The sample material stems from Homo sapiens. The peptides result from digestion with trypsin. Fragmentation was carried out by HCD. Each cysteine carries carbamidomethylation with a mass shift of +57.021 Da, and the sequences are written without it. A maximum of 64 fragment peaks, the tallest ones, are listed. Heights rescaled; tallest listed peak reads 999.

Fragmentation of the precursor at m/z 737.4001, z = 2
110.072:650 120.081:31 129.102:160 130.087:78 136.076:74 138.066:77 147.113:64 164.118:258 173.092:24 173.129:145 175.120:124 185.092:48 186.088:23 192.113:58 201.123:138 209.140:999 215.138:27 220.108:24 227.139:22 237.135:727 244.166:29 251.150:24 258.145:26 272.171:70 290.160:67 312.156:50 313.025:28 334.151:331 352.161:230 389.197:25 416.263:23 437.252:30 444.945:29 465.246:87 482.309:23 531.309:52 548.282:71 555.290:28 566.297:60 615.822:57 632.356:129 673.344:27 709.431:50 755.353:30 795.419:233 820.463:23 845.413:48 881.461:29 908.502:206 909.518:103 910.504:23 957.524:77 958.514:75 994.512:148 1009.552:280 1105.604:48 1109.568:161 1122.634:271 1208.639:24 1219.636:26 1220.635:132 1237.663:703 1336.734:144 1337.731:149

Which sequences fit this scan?
HVDLTLYTMRPK [almost certain, 99%]

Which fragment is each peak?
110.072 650 imm. H
120.081 31 none
129.102 160 y1-H2O
130.087 78 y1-NH3
136.076 74 imm. Y
138.066 77 none
147.113 64 y1
164.118 258 none
173.092 24 none
173.129 145 none
175.120 124 none
185.092 48 none
186.088 23 none
192.113 58 none
201.123 138 none
209.140 999 a2
215.138 27 internal LT
220.108 24 none
227.139 22 y2-NH3
237.135 727 b2
244.166 29 y2
251.150 24 none
258.145 26 none
272.171 70 none
290.160 67 none
312.156 50 none
313.025 28 none
334.151 331 b3-H2O
352.161 230 b3
389.197 25 internal TMR
416.263 23 none
437.252 30 a4
444.945 29 none
465.246 87 b4
482.309 23 none
531.309 52 y4
548.282 71 b5-H2O
555.290 28 none
566.297 60 b5
615.822 57 b10++
632.356 129 y5
673.344 27 none
709.431 50 none
755.353 30 none
795.419 233 y6
820.463 23 none
845.413 48 none
881.461 29 none
908.502 206 y7
909.518 103 none
910.504 23 none
957.524 77 none
958.514 75 none
994.512 148 none
1009.552 280 y8
1105.604 48 y9-NH3
1109.568 161 none
1122.634 271 y9
1208.639 24 none
1219.636 26 none
1220.635 132 y10-NH3
1237.663 703 y10
1336.734 144 y11
1337.731 149 y11 13C

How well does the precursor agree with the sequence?
Calculation gives m/z 737.3978, hence an error of +3.2 ppm.

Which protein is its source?
F-box/LRR-repeat protein 12 (FBXL12, Q9NXK8), residues 46 to 57.